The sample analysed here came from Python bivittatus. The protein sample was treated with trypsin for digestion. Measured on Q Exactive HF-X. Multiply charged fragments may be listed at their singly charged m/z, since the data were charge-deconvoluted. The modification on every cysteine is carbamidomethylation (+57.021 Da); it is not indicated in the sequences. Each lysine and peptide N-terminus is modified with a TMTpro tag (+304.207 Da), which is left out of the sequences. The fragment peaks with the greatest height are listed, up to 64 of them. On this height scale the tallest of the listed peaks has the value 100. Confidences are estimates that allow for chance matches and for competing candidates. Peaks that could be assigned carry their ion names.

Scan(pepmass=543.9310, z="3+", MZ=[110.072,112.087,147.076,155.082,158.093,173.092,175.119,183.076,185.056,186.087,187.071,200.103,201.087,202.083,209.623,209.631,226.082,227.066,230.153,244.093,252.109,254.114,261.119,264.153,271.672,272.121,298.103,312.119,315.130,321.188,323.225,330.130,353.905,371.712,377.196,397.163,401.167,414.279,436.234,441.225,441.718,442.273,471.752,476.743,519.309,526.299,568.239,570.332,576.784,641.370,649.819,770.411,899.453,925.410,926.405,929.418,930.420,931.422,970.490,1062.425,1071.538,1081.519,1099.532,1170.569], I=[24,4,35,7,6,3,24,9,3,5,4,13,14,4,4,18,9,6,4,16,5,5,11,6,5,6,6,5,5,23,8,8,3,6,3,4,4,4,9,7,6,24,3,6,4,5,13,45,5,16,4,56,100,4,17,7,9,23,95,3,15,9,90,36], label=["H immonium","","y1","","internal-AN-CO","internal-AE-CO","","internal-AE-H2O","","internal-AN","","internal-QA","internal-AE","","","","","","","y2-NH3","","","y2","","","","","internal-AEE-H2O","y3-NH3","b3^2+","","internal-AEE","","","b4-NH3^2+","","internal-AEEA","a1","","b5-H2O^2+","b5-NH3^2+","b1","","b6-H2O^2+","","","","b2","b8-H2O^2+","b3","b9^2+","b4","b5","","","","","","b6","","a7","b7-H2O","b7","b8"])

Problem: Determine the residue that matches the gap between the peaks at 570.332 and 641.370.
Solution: A difference of 71.038 is observed; it matches alanine (A), residue mass 71.037.

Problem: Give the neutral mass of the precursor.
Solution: Computed: 1628.771 Da. Method: (m/z − 1.00728) × 3.

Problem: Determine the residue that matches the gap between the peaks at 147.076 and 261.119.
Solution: The observed gap, 114.043, agrees with the residue mass of asparagine (N), 114.043.

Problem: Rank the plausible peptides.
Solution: HQAEEAEAQANQ - 99%

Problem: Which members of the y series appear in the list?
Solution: y1 and y2.

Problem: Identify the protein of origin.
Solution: Myosin heavy chain, cardiac muscle isoform isoform X3 (LOC103050634, A0A9F2QWV4), residues 1970 to 1981.

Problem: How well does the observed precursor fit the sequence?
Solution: Using the theoretical m/z of 543.9311, one obtains an error of -0.2 ppm.